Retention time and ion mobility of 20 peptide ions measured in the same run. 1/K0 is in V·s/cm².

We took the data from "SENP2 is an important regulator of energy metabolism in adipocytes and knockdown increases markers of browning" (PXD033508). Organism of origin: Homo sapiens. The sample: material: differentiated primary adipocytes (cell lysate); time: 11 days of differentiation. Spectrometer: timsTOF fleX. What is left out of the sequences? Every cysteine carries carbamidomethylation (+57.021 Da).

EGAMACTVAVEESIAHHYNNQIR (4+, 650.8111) RT 44.4 min; 1/K0 = 0.893
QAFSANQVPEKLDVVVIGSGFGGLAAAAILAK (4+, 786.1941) RT 79.7 min; 1/K0 = 1.097
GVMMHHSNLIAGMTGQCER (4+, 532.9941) RT 23.4 min; 1/K0 = 0.830
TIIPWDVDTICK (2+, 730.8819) RT 53.7 min; 1/K0 = 0.951
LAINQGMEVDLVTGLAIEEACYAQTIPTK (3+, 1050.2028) RT 80.0 min; 1/K0 = 1.231
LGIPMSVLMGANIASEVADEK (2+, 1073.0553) RT 79.1 min; 1/K0 = 1.227
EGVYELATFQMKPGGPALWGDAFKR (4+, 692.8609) RT 63.3 min; 1/K0 = 0.954
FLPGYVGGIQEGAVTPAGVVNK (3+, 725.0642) RT 46.8 min; 1/K0 = 0.932
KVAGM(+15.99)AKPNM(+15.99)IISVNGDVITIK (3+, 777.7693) RT 34.2 min; 1/K0 = 0.936
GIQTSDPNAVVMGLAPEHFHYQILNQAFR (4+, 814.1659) RT 62.2 min; 1/K0 = 0.973
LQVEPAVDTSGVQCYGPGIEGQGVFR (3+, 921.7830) RT 48.7 min; 1/K0 = 0.979
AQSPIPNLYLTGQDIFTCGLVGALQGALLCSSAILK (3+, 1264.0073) RT 81.7 min; 1/K0 = 1.360
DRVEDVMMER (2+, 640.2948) RT 19.4 min; 1/K0 = 0.919
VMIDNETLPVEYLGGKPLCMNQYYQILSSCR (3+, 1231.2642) RT 75.2 min; 1/K0 = 1.127
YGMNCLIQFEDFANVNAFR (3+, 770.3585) RT 79.3 min; 1/K0 = 0.991
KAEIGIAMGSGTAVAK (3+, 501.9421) RT 18.4 min; 1/K0 = 0.824
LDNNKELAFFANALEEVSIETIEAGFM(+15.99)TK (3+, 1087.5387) RT 81.0 min; 1/K0 = 1.084
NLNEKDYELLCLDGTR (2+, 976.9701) RT 40.0 min; 1/K0 = 1.128
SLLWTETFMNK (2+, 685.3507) RT 59.0 min; 1/K0 = 0.947
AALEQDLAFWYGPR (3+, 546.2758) RT 66.4 min; 1/K0 = 0.796